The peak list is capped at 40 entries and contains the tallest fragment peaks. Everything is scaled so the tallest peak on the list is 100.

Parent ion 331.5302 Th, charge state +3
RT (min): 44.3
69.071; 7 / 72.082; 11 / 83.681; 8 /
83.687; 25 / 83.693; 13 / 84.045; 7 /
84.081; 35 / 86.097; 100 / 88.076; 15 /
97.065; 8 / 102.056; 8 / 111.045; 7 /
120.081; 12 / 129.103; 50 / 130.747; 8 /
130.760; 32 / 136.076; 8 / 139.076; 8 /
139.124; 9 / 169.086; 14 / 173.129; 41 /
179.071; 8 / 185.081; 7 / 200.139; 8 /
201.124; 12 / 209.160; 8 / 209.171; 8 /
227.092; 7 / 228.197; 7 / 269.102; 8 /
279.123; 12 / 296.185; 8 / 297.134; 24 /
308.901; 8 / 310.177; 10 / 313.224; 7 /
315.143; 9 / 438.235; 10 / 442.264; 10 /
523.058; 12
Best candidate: KALELGAKY, 99%
Formula: C46H77N11O13; Precursor error: -1.5 ppm; Matched intensity: 33%; From protein: DNA repair protein XRCC1 (XRCC1, P18887); Protein positions: 341-349; Species: Homo sapiens; Measured neutral mass: 991.569 Da
Explained peaks:
69.071; 7 unassigned / 72.082; 11 unassigned / 83.681; 8 unassigned /
83.687; 25 unassigned / 83.693; 13 unassigned / 84.045; 7 imm(E-H2O) /
84.081; 35 imm(K-NH3) / 86.097; 100 imm(L/I) / 88.076; 15 unassigned /
97.065; 8 unassigned / 102.056; 8 imm(E) / 111.045; 7 unassigned /
120.081; 12 unassigned / 129.103; 50 unassigned / 130.747; 8 unassigned /
130.760; 32 unassigned / 136.076; 8 imm(Y) / 139.076; 8 unassigned /
139.124; 9 unassigned / 169.086; 14 unassigned / 173.129; 41 unassigned /
179.071; 8 unassigned / 185.081; 7 unassigned / 200.139; 8 b2 /
201.124; 12 unassigned / 209.160; 8 unassigned / 209.171; 8 unassigned /
227.092; 7 unassigned / 228.197; 7 unassigned / 269.102; 8 unassigned /
279.123; 12 unassigned / 296.185; 8 unassigned / 297.134; 24 unassigned /
308.901; 8 unassigned / 310.177; 10 y2 / 313.224; 7 b3 /
315.143; 9 unassigned / 438.235; 10 y4 / 442.264; 10 b4 /
523.058; 12 unassigned

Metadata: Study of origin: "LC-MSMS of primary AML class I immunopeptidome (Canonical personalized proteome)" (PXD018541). Source organism: Homo sapiens. Recorded for this sample: material: leukemic blasts; clinical group: acute myeloid leukemia; extract: MHC class I peptides. The analysis was done without digesting the sample with a protease. These spectra were measured on Q Exactive HF.